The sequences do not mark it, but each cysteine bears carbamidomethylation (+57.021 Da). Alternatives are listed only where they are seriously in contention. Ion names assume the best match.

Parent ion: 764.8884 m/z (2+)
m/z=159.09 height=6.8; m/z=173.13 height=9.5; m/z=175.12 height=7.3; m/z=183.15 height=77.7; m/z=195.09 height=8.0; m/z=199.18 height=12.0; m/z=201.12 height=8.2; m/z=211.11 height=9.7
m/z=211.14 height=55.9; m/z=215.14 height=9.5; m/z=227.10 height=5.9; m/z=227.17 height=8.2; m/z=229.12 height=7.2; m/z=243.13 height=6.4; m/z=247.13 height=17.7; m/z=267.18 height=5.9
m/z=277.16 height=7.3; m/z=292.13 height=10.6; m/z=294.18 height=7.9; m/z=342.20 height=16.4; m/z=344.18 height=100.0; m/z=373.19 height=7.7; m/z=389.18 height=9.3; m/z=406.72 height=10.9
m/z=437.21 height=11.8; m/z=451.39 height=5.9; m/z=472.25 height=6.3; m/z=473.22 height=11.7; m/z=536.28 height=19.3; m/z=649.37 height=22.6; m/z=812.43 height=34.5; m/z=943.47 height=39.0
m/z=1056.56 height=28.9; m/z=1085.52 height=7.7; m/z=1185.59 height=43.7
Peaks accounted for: 183.15 int(PI-CO); 195.09 b2; 211.14 int(PI); 215.14 int(LE-CO); 227.10 int(EP); 229.12 y2-H2O; 243.13 int(LE); 247.13 y2; 277.16 int(IY); 342.20 int(LEV); 344.18 y3; 406.72 b7++; 437.21 b4; 472.25 b8++; 473.22 y4; 536.28 b5; 649.37 b6; 812.43 b7; 943.47 b8; 1056.56 b9; 1185.59 b10
Ranking:
#1 HGLEVIYMIEPID | high, 99%
Molecular formula: C70H109N15O21S; Calculated monoisotopic mass: 1527.7643 Da; Error: -1.4 ppm; Share of listed intensity explained: 82%; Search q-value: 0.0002; Precursor neutral mass: 1527.762 Da; Termini: one end was not made by the enzyme

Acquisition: Organism of origin: Cricetulus griseus. Sample details: strain: CHO-K1 (monoclonal antibody producing); material: cells; medium: SFM-II; treatment: temperature shift to 31 °C. Digestion enzyme: trypsin. MS instrument: Orbitrap Eclipse | fragmentation: HCD.